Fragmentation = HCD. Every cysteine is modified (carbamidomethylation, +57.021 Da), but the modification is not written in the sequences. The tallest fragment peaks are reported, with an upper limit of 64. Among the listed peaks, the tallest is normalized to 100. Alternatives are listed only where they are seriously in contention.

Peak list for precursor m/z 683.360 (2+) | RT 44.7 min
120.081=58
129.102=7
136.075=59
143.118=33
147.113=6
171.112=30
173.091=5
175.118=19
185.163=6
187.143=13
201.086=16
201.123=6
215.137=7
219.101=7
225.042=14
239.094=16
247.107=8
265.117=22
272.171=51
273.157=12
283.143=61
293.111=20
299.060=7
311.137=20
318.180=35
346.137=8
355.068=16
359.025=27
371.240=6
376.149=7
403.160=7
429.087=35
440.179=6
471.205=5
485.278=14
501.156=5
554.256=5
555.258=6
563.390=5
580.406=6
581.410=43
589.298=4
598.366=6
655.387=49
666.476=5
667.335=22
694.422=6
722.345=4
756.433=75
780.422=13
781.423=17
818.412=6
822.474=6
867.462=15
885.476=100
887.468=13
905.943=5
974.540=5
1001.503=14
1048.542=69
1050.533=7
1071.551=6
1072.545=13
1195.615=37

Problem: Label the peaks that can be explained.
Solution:
120.081 → immonium F
136.075 → immonium Y
143.118 → a2
171.112 → b2
175.118 → y1
265.117 → internal YE-28
272.171 → y2
283.143 → internal FY-28
293.111 → internal YE
311.137 → internal FY
318.180 → b3
371.240 → y3
440.179 → internal FYE
485.278 → y4
589.298 → y10-18^2
598.366 → y5
655.387 → y6
756.433 → y7
867.462 → y8-18
885.476 → y8
1048.542 → y9
1195.615 → y10

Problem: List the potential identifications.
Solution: AVFYETGLNVPR, 99%

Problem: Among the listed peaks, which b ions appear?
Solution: b2 and b3.